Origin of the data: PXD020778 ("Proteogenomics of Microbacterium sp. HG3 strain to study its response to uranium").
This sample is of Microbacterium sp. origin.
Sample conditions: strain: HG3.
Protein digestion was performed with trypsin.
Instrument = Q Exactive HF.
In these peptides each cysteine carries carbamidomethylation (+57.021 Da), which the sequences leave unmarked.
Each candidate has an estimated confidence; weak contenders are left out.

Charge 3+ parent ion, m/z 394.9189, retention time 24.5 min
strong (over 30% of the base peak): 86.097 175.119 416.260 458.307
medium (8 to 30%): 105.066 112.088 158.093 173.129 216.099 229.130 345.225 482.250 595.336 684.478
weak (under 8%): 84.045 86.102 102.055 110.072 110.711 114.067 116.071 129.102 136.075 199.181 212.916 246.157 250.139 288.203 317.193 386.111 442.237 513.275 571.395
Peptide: RRADLILVAR (0.99)
Elemental formula: C51H95N19O13
Explained intensity: 66%
Bond coverage: 6 of 9
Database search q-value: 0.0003
Marked peaks:
mz,ion
86.10,immonium L/I
112.09,immonium R-NH3
158.09,y1-NH3
175.12,y1
229.13,y2-NH3
246.16,y2
250.14,b4²⁺
345.23,y3
458.31,y4
482.25,b4-NH3
571.40,y5
595.34,b5-NH3
684.48,y6